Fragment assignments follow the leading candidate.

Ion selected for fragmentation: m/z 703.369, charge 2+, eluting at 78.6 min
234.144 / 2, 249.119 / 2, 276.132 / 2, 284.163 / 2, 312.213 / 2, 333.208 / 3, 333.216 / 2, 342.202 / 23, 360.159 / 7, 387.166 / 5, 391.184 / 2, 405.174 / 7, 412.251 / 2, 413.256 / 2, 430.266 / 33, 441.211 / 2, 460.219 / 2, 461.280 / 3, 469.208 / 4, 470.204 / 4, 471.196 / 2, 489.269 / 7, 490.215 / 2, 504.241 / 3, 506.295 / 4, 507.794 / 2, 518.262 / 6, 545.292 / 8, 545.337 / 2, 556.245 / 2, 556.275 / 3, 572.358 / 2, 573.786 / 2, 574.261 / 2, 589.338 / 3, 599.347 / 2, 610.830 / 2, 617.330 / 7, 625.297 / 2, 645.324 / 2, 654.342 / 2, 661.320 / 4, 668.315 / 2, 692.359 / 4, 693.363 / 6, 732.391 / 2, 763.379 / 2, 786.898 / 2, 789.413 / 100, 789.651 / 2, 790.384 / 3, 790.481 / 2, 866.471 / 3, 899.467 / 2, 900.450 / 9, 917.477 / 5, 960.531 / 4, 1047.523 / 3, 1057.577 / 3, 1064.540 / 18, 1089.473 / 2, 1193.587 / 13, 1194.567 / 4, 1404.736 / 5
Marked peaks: 789.413 y(7), 430.266 y(4), 342.202 b(3), 1064.540 y(9), 1193.587 y(10), 900.450 y(8)-17, 545.292 y(5), 617.330 b(5), 489.269 b(4), 405.174 int(EFQ), 518.262 int(IEFQ), 387.166 int(EFQ-18), 917.477 y(8), 692.359 y(6), 1047.523 y(9)-17, 556.275 int(PFDPV), 589.338 a(5), 899.467 y(8)-18, 276.132 int(FQ), 645.324 y(11)-17^2, 333.216 y(3), 284.163 int(PVS), 234.144 y(2), 412.251 y(4)-18
Proposed peptide: VIEFQPFDPVSK (prob. 99%)
Modified residues: none; Elemental formula: C67H100N14O19; Calculated mass: 1404.7289 Da; Matched intensity: 72%; Cleavages seen: 9 of 11; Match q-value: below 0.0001; From protein: Plasma membrane ATPase 1 (pma1, P09627); Taxon: Schizosaccharomyces pombe; Measured neutral mass: 1404.723 Da; Order taken from the database: V1-I2, S11-K12

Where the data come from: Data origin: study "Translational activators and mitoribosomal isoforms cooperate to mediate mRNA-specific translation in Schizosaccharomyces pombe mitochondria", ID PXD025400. In terms of species, the sample is from Schizosaccharomyces pombe 927. Experimental condition: material: mitochondria; extract: anti-cMyc immunoprecipitate. Proteolytic enzyme: trypsin. The instrument was timsTOF Pro.